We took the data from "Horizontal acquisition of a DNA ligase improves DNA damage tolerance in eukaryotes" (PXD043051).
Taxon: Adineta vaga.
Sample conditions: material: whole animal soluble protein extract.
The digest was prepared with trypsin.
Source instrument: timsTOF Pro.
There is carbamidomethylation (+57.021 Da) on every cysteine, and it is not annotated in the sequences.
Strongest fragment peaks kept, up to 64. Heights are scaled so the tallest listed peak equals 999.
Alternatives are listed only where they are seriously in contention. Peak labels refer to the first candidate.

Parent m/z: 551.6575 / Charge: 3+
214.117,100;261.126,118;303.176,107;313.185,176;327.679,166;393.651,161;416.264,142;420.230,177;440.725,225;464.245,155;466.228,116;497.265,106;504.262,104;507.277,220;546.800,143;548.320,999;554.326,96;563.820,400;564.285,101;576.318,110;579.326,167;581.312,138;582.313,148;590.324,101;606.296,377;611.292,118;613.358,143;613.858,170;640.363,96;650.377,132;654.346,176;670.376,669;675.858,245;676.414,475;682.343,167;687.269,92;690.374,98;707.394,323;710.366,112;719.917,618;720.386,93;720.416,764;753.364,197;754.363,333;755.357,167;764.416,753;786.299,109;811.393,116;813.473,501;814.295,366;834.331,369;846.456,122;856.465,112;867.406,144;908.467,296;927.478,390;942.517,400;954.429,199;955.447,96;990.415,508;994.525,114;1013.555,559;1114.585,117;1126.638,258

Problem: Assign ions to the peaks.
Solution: 548.320 y_4, 676.414 y_5, 813.473 y_6, 942.517 y_7, 1013.555 y_8, 507.277 y_8++, 1126.638 y_9, 563.820 y_9++, 613.358 y_10++, 670.376 y_11++, 719.917 y_12++, 313.185 int(VNV), 613.858 y_10++ 13C, 720.416 y_12++ 13C

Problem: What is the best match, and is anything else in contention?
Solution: TIVNVLAEHKPYLR
Estimated confidence: very high

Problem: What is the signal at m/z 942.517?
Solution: At m/z 942.517: y_7, corresponding to the last 7 residues (EHKPYLR), charge 1+.